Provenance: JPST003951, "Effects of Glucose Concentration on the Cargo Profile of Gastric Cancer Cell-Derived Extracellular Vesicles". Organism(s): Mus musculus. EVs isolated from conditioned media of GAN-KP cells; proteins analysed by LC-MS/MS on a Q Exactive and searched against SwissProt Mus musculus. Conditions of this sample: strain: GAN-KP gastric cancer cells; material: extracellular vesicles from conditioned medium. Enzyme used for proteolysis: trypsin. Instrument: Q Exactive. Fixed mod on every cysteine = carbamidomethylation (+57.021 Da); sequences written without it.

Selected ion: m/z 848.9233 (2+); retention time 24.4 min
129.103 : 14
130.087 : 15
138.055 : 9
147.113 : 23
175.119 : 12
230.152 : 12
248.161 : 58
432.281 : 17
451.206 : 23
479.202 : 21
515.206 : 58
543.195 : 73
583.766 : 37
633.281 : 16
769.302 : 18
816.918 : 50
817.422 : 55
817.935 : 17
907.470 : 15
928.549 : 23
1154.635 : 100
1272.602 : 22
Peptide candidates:
- SNM(+15.99)GHPEPASGLAALTK (90%)
PTMs: oxidation on M3
Calculated monoisotopic mass: 1695.8250 Da
Mass error: +4.1 ppm
Explained intensity: 84%
Cleavages seen: 5 of 16
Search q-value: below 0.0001
Source protein: Fatty acid synthase (Fasn, P19096)
Taxon: Mus musculus
Observed mass: 1695.832 Da
Stretches of unproven order: S1-H5, P6-E7, P8-A13, A14-L15
Peaks accounted for: y1 +K at 147.113, y2 +T at 248.161, y4 +AL at 432.281, y10 at 928.549, y12 +PE at 1154.635, b5 at 543.195, b7 +PE at 769.302, b13²⁺ at 633.281, y1-H2O at 129.103, y1-NH3 at 130.087, y2-H2O at 230.152, b5-CH4SO at 479.202, b14-CH4SO at 1272.602, a5 at 515.206, precursor-CH4SO²⁺ at 816.918, precursor-CH4SO²⁺ isotope at 817.422